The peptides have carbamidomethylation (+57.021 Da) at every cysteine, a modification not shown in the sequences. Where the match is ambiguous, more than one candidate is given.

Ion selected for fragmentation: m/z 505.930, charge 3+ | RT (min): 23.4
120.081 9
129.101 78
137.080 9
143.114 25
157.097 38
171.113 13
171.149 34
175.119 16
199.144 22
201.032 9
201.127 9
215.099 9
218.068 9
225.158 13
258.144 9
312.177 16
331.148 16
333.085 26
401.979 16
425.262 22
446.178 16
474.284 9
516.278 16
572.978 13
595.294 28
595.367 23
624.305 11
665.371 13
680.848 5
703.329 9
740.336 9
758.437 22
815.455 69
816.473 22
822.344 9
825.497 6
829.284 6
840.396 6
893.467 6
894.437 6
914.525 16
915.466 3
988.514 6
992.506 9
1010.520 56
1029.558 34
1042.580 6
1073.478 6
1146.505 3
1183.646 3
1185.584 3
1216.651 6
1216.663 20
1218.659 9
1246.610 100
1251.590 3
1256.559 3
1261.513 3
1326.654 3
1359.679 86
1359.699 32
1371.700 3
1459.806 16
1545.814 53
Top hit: GVLGCDVGYGLLHR
Probability: 99%
Modified residues: only the fixed ones
Molecular formula: C66H106N20O19S
Explained intensity: 50%
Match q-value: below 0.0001
Order taken from the database: G1-V2, G10-L11
Matched peaks: y1 at 175.119, y2 at 312.177, y3 at 425.262, y5 at 595.367, y6 at 758.437, y7 at 815.455, y8 at 914.525, y9 at 1029.558, y10(2+) at 595.294, y11 at 1246.610, y12 at 1359.679, b2 at 157.097, b8-H2O at 740.336, a2 at 129.101, int. LG at 171.113, int. GCD at 333.085

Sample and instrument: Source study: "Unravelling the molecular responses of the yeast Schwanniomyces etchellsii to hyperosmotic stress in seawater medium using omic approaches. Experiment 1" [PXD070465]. Sample details: organism: Schwanniomyces etchellsii; strain: CECT 11406; material: yeast cells. Protease: trypsin. MS instrument: TripleTOF 6600+.